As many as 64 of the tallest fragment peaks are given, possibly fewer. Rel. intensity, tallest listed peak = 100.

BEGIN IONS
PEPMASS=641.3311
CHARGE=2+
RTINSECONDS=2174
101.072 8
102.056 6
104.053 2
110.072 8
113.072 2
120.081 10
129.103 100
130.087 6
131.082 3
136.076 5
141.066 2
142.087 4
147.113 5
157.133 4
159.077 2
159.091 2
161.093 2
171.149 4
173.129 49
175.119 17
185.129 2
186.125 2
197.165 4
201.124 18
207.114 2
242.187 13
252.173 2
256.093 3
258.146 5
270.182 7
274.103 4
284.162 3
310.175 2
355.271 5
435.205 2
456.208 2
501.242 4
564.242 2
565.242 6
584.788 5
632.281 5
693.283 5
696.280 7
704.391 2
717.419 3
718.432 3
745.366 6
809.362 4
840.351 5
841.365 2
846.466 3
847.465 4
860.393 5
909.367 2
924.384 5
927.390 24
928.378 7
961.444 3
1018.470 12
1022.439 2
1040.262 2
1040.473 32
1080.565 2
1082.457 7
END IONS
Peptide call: LKLSFEEMER
Confidence: 0.99
Not ruled out: none found
Modifications: none | Precursor error: +3.3 ppm | Cleavages seen: 8 of 9 | Residues the ladder does not order: M8-E9
Interpreted peaks: y1 at 175.119 | y3 at 435.205 | y4 at 564.242 | y5 at 693.283 | y6 at 840.351 | y7 at 927.390 | y8 at 1040.473 | y9(2+) at 584.788 | b2 at 242.187 | b3 at 355.271 | b7 at 847.465 | E immonium at 102.056 | M immonium at 104.053 | F immonium at 120.081

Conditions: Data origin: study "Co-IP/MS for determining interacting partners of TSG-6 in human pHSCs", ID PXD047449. The sample originates from Homo sapiens. Experimental condition: material: primary hepatic stellate cells; treatment: vehicle (PBS); time: 2 h; extract: anti-His tag co-immunoprecipitation. The sample was digested using trypsin. Which instrument and fragmentation? Orbitrap Fusion and HCD.